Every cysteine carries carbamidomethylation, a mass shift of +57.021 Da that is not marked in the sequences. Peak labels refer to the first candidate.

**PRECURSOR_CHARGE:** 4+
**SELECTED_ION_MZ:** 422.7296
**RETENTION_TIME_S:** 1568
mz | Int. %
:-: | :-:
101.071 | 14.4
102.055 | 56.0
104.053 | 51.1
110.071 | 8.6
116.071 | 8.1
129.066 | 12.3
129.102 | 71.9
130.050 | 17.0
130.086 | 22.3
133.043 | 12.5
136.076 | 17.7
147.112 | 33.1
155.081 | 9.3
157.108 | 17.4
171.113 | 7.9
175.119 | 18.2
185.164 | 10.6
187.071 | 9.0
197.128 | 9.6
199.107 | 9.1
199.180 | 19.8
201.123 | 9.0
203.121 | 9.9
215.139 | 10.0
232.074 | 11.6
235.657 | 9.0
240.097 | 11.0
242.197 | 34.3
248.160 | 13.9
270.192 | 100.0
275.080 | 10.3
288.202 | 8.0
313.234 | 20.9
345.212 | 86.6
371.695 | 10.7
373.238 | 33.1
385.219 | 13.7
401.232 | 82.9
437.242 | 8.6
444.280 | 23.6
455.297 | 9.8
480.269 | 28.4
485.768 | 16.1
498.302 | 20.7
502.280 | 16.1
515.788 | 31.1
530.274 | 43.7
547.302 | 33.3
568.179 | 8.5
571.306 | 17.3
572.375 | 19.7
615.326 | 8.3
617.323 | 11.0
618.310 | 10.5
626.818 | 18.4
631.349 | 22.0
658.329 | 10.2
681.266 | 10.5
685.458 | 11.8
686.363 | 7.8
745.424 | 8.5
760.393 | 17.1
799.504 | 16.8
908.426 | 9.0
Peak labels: y(1) +K (147.112); y(2) +T (248.160); y(3) +P (345.212); y(4) +V (444.280); y(5) +K (572.375); y(6) +I (685.458); y(7) +N (799.504); y(8)^2+ +C (480.269); y(9)^2+ +A (515.788); b(2) +RL (270.192); b(3) +M (401.232); b(3)^2+ (201.123); b(4) +E (530.274); b(5) +Q (658.329); y(1)-H2O (129.102); y(1)-NH3 (130.086); y(2)-NH3^2+ (116.071); y(10)-NH3^2+ (571.306); a(2) (242.197); a(3) (373.238); a(4) (502.280); int PT-CO (171.113); int VP (197.128); int PT (199.107); int AC (232.074); int CN (275.080); int NIKV (455.297); immonium Q (101.071); immonium E (102.055); immonium M (104.053); immonium C(cam) (133.043)
Proposed sequence: RLMEQACNIKVPTK (prob. 99%)
Molecular formula: C71H126N22O21S2
Bonds covered: 12 of 13
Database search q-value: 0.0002
Taxon: Homo sapiens

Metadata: The specimen is from Homo sapiens. Experimental condition: material: right atrium biopsy; clinical group: mitral valve regurgitation; fraction: 11. Proteins were proteolysed with trypsin. Instrument and fragmentation method: Q Exactive, HCD.